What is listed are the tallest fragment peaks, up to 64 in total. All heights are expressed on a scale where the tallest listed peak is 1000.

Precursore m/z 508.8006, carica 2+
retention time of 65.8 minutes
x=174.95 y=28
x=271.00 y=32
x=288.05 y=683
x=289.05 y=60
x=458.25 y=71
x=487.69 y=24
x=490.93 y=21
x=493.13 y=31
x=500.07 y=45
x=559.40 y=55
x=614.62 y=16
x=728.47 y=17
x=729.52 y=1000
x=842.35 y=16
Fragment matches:
174.95,y1 +R
288.05,y2 +L
559.40,y5 +GVD
458.25,b2 +[+229.1629]-LD
729.52,b5 +GVD
842.35,b6 +L
Candidates, best first:
  [+229.1629]-LDGVDLR 95%
Modifications: a TMT 6/10/11-plex tag on the N-terminus | Molecular formula: C41[13C]4H78N11[15N]O14 | Precursor error: +0.1 ppm | Bond coverage: 3 of 6 | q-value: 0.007 | Order taken from the database: L1-D2, G3-D5

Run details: Sampled organism(s): Mus musculus. Conditions of this sample: material: jejunal tissue. The proteins were cleaved with trypsin. Fragment spectra were generated by CID and measured on Orbitrap Fusion Lumos. Fragments were measured at unit resolution, so match them within 0.5 m/z.